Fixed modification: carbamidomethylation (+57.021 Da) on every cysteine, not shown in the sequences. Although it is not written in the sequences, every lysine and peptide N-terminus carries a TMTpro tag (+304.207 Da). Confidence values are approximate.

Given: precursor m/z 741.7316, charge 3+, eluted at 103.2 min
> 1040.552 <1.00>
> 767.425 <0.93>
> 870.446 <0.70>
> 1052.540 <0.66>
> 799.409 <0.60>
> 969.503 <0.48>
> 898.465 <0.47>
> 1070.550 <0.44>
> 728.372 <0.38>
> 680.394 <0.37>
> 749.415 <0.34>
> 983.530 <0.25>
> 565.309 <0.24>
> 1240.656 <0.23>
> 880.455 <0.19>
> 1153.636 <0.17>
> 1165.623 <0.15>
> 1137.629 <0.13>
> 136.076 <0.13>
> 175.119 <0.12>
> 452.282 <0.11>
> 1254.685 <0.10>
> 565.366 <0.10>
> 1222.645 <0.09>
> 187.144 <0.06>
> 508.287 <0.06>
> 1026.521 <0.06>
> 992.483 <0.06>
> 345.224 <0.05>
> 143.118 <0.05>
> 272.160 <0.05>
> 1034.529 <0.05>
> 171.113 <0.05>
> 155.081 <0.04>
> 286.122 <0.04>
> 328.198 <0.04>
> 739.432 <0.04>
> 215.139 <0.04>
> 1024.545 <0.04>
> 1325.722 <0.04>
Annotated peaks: y1 (175.119), y3 (345.224), y4 (508.287), y5 (565.309), y6 (728.372), y7 (799.409), y8 (870.446), y9 (983.530), y10 (1040.552), y11 (1153.636), y12 (1254.685), y13 (1325.722), b1 (452.282), b2 (565.366), b3 (680.394), b4 (767.425), b5 (898.465), b6 (969.503), b7 (1070.550), b9 (1240.656), y3-NH3 (328.198), b4-H2O (749.415), b5-H2O (880.455), b7-H2O (1052.540), b8-H2O (1165.623), b9-H2O (1222.645), a4 (739.432), int(LG-CO) (143.118), int(LG) (171.113), int(TL-CO) (187.144), int(TL) (215.139), int(TLG) (272.160), imm(Y) (136.076)
Plausible peptides:
1) FLDSMATLGLAAYGYGIR (prob. 0.99)
Calculated monoisotopic mass: 2222.1730 Da
Precursor mass error: -0.0 ppm
Cleavages seen: 16 of 17
Neutral mass: 2222.173 Da

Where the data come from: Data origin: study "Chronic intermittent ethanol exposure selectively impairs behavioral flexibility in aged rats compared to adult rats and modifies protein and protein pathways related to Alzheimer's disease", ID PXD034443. Origin (species): Rattus norvegicus. The sample: material: hippocampus; time: young adult (8 weeks old at start); tmt mix: ethanol gavage and water gavage rats; fraction: 24. Proteins were digested with trypsin. Note that the instrument was Q Exactive HF.